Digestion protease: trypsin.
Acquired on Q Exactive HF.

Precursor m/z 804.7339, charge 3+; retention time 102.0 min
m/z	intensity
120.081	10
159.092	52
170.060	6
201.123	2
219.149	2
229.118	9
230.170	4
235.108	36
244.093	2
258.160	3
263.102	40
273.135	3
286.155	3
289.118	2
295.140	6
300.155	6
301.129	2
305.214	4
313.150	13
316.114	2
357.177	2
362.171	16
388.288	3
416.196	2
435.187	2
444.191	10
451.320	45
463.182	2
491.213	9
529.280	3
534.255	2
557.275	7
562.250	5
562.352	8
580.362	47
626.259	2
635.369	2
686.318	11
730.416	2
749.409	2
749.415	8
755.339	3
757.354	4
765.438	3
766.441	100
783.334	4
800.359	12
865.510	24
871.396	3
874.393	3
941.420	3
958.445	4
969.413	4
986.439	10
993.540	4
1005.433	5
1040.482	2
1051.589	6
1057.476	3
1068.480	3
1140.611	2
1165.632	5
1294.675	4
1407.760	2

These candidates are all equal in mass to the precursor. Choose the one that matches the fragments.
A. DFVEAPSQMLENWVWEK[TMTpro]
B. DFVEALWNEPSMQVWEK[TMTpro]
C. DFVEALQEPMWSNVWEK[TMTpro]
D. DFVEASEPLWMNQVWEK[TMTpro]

Answer: A
The number of matched b and y ions is 14 for A, 8 for B, 8 for C and 8 for D.

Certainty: 0.99
Peaks accounted for: imm(F) at 120.081; imm(W) at 159.092; VE-CO internal at 201.123; VE internal at 229.118; a2 at 235.108; EN internal at 244.093; WV-CO internal at 258.160; b2 at 263.102; NW-CO internal at 273.135; WV internal at 286.155; PSQ-H2O internal at 295.140; VEA internal at 300.155; NW internal at 301.129; intact tag at 305.214; PSQ internal at 313.150; LEN internal at 357.177; b3 at 362.171; PSQM internal at 444.191; y1 at 451.320; b4 at 491.213; a5 at 534.255; PSQML internal at 557.275; b5 at 562.250; y2-H2O at 562.352; y2 at 580.362; PSQMLE internal at 686.318; y3-NH3 at 749.415; y3 at 766.441; y4 at 865.510; b8 at 874.393; b9 at 1005.433; y5 at 1051.589; y6 at 1165.632; y7 at 1294.675; y8 at 1407.760